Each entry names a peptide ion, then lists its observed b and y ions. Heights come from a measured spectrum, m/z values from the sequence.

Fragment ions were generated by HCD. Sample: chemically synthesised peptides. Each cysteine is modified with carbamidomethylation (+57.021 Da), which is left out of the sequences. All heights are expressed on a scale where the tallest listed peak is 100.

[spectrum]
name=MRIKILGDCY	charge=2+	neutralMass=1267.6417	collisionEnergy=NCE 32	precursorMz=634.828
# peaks
1) 182.081;16 (y1)
2) 288.149;18 (b2)
3) 321.710;4 (b5(2+))
4) 342.112;92 (y2)
5) 378.252;5 (b6(2+))
6) 401.233;9 (b3)
7) 406.762;6 (b7(2+))
8) 457.139;7 (y3)
9) 464.276;46 (b8(2+))
10) 514.160;10 (y4)
11) 529.328;46 (b4)
12) 544.291;27 (b9(2+))
13) 569.308;3 (y9(2+))
14) 627.244;22 (y5)
15) 642.412;60 (b5)
16) 740.328;6 (y6)
17) 755.496;71 (b6)
18) 812.518;34 (b7)
19) 868.423;5 (y7)
20) 927.544;100 (b8)
21) 981.507;7 (y8)
22) 1087.575;8 (b9)

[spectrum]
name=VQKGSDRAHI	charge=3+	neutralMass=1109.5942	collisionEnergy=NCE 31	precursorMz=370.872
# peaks
1) 132.102;16 (y1)
2) 228.134;15 (b2)
3) 248.653;7 (y4(2+))
4) 269.161;13 (y2)
5) 306.167;16 (y5(2+))
6) 340.198;5 (y3)
7) 349.683;10 (y6(2+))
8) 378.193;20 (y7(2+))
9) 442.241;31 (y8(2+))
10) 490.257;5 (b9(2+))
11) 496.299;30 (y4)
12) 611.326;26 (y5)
13) 698.358;20 (y6)
14) 755.379;100 (y7)

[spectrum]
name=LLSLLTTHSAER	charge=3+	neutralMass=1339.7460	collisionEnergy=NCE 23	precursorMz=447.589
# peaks
1) 175.119;1 (y1)
2) 227.175;15 (b2)
3) 300.148;1 (y5(2+))
4) 304.162;1 (y2)
5) 314.207;3 (b3)
6) 350.672;1 (y6(2+))
7) 375.199;1 (y3)
8) 401.196;5 (y7(2+))
9) 427.292;1 (b4)
10) 457.738;12 (y8(2+))
11) 462.231;2 (y4)
12) 514.280;6 (y9(2+))
13) 557.796;100 (y10(2+))
14) 599.290;2 (y5)
15) 614.338;14 (y11(2+))
16) 700.337;2 (y6)
17) 801.385;3 (y7)
18) 914.469;1 (y8)

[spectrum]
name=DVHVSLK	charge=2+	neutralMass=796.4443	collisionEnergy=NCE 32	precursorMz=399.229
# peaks
1) 147.113;53 (y1)
2) 215.103;6 (b2)
3) 260.197;13 (y2)
4) 269.635;1 (b5(2+))
5) 292.182;100 (y5(2+))
6) 341.716;16 (y6(2+))
7) 347.229;45 (y3)
8) 352.162;61 (b3)
9) 446.297;41 (y4)
10) 451.230;22 (b4)
11) 538.262;20 (b5)
12) 583.356;44 (y5)
13) 651.346;1 (b6)
14) 682.425;1 (y6)

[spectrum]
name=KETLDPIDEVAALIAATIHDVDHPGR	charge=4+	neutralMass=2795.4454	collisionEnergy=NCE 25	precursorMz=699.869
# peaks
1) 233.630;2 (y4(2+))
2) 329.193;4 (y3)
3) 340.677;1 (y6(2+))
4) 456.737;2 (b8(2+))
5) 466.252;10 (y4)
6) 466.720;5 (y8(2+))
7) 467.913;8 (y13(3+))
8) 472.277;4 (b4)
9) 505.607;7 (y14(3+))
10) 521.259;13 (b9(2+))
11) 523.262;4 (y9(2+))
12) 529.286;9 (y15(3+))
13) 552.965;12 (y16(3+))
14) 570.793;16 (b10(2+))
15) 573.786;12 (y10(2+))
16) 581.279;2 (y5)
17) 585.988;5 (y17(3+))
18) 587.304;2 (b5)
19) 606.311;27 (b11(2+))
20) 609.305;40 (y11(2+))
21) 641.830;42 (b12(2+))
22) 644.823;83 (y12(2+))
23) 667.345;1 (y19(3+))
24) 680.347;3 (y6)
25) 698.372;35 (b13(2+))
26) 701.365;100 (y13(2+))
27) 754.914;9 (b14(2+))
28) 757.907;48 (y14(2+))
29) 790.432;7 (b15(2+))
30) 793.426;59 (y15(2+))
31) 795.374;2 (y7)
32) 825.951;3 (b16(2+))
33) 828.944;52 (y16(2+))
34) 878.479;6 (y17(2+))
35) 912.467;3 (b8)
36) 932.433;3 (y8)
37) 943.000;4 (y18(2+))
38) 1000.513;2 (y19(2+))
39) 1041.510;15 (b9)
40) 1140.578;8 (b10)
41) 1211.615;4 (b11)
42) 1282.652;8 (b12)
43) 1395.737;4 (b13)

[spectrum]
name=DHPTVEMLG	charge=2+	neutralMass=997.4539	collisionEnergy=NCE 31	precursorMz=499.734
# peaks
1) 189.123;35 (y2)
2) 253.093;8 (b2)
3) 320.164;2 (y3)
4) 340.156;5 (b6(2+))
5) 350.146;1 (b3)
6) 405.676;3 (b7(2+))
7) 451.194;5 (b4)
8) 550.262;8 (b5)
9) 679.305;100 (b6)
10) 810.345;97 (b7)

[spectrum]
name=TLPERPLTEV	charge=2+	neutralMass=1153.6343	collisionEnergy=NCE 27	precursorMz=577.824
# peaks
1) 118.086;4 (y1)
2) 215.139;18 (b2)
3) 247.129;2 (y2)
4) 312.192;1 (b3)
5) 347.698;2 (b6(2+))
6) 348.177;1 (y3)
7) 470.759;100 (y8(2+))
8) 527.301;1 (y9(2+))
9) 558.313;3 (y5)
10) 597.336;1 (b5)
11) 694.388;5 (b6)
12) 714.414;2 (y6)
13) 807.472;1 (b7)
14) 843.457;3 (y7)
15) 908.520;2 (b8)
16) 940.510;88 (y8)
17) 1037.563;1 (b9)

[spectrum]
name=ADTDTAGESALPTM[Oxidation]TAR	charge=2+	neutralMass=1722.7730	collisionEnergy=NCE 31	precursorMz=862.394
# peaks
1) 175.119;7 (y1)
2) 187.071;7 (b2)
3) 288.119;9 (b3)
4) 347.204;5 (y3)
5) 403.146;10 (b4)
6) 504.194;15 (b5)
7) 575.231;14 (b6)
8) 595.287;4 (y5)
9) 632.252;7 (b7)
10) 692.340;100 (y6)
11) 761.295;7 (b8)
12) 805.424;28 (y7)
13) 876.461;22 (y8)
14) 963.493;46 (y9)
15) 1092.535;11 (y10)
16) 1149.557;52 (y11)
17) 1220.594;25 (y12)
18) 1321.642;7 (y13)

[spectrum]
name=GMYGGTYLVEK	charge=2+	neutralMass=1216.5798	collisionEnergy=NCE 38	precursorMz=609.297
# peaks
1) 147.113;49 (y1)
2) 189.069;31 (b2)
3) 276.155;66 (y2)
4) 352.133;5 (b3)
5) 375.224;94 (y3)
6) 488.308;56 (y4)
7) 651.371;30 (y5)
8) 752.419;10 (y6)
9) 809.440;29 (y7)
10) 866.462;100 (y8)
11) 1029.525;23 (y9)

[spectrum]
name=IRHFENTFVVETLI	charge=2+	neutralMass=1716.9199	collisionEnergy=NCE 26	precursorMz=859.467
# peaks
1) 245.186;17 (y2)
2) 346.234;6 (y3)
3) 523.264;20 (b8(2+))
4) 554.320;4 (b4)
5) 572.799;77 (b9(2+))
6) 622.333;51 (b10(2+))
7) 686.854;61 (b11(2+))
8) 737.378;100 (b12(2+))
9) 793.920;18 (b13(2+))
10) 898.453;5 (b7)
11) 1045.521;15 (b8)
12) 1144.590;48 (b9)
13) 1243.658;26 (b10)
14) 1372.701;15 (b11)
15) 1473.749;7 (b12)

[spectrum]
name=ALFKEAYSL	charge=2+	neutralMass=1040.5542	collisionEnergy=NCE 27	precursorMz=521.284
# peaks
1) 132.102;54 (y1)
2) 185.128;36 (b2)
3) 219.134;83 (y2)
4) 332.197;4 (b3)
5) 382.197;4 (y3)
6) 412.221;1 (b7(2+))
7) 429.224;3 (y7(2+))
8) 455.737;3 (b8(2+))
9) 460.292;2 (b4)
10) 485.766;3 (y8(2+))
11) 582.277;3 (y5)
12) 589.334;8 (b5)
13) 660.372;33 (b6)
14) 710.372;22 (y6)
15) 823.435;55 (b7)
16) 857.440;100 (y7)
17) 910.467;36 (b8)
18) 970.524;3 (y8)

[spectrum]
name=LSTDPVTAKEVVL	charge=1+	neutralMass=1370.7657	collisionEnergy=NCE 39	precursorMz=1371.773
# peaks
1) 201.123;100 (b2)
2) 417.198;100 (b4)
3) 514.251;59 (b5)
4) 613.319;28 (b6)
5) 714.367;25 (b7)
6) 785.404;28 (b8)
7) 1042.542;64 (b10)

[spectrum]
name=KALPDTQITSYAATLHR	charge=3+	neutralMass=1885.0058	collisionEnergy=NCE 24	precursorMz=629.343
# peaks
1) 175.119;22 (y1)
2) 200.139;10 (b2)
3) 213.135;2 (y3(2+))
4) 263.658;7 (y4(2+))
5) 299.177;16 (y5(2+))
6) 312.178;26 (y2)
7) 313.223;46 (b3)
8) 313.679;3 (b6(2+))
9) 334.696;19 (y6(2+))
10) 377.708;9 (b7(2+))
11) 416.227;24 (y7(2+))
12) 425.262;21 (y3)
13) 434.250;11 (b8(2+))
14) 459.743;20 (y8(2+))
15) 484.774;39 (b9(2+))
16) 510.267;50 (y9(2+))
17) 525.303;9 (b5)
18) 526.310;56 (y4)
19) 528.290;7 (b10(2+))
20) 566.809;8 (y10(2+))
21) 597.347;96 (y5)
22) 609.822;8 (b11(2+))
23) 626.351;9 (b6)
24) 630.838;3 (y11(2+))
25) 645.340;29 (b12(2+))
26) 668.384;100 (y6)
27) 680.859;5 (b13(2+))
28) 681.362;11 (y12(2+))
29) 731.383;6 (b14(2+))
30) 754.409;61 (b7)
31) 787.402;98 (y14(2+))
32) 831.447;41 (y7)
33) 843.944;28 (y15(2+))
34) 856.454;7 (b16(2+))
35) 867.493;30 (b8)
36) 879.463;31 (y16(2+))
37) 918.479;51 (y8)
38) 968.541;14 (b9)
39) 1019.527;45 (y9)
40) 1055.573;19 (b10)
41) 1132.611;4 (y10)
42) 1218.636;5 (b11)

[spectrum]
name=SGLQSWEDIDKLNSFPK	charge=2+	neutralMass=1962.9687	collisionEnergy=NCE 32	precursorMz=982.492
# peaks
1) 147.113;13 (y1)
2) 244.166;100 (y2)
3) 258.145;29 (b3)
4) 386.203;14 (b4)
5) 391.234;13 (y3)
6) 473.235;12 (b5)
7) 478.266;10 (y4)
8) 588.817;2 (y10(2+))
9) 592.309;14 (y5)
10) 659.315;5 (b6)
11) 705.393;16 (y6)
12) 746.378;5 (y12(2+))
13) 787.378;2 (b14(2+))
14) 788.357;4 (b7)
15) 789.894;15 (y13(2+))
16) 833.488;20 (y7)
17) 853.923;9 (y14(2+))
18) 903.384;8 (b8)
19) 910.465;5 (y15(2+))
20) 948.515;19 (y8)
21) 1016.468;5 (b9)
22) 1061.599;15 (y9)
23) 1131.495;3 (b10)
24) 1176.626;23 (y10)
25) 1305.668;31 (y11)
26) 1372.674;8 (b12)
27) 1486.717;3 (b13)
28) 1491.748;25 (y12)
29) 1573.749;2 (b14)
30) 1578.780;24 (y13)
31) 1720.818;4 (b15)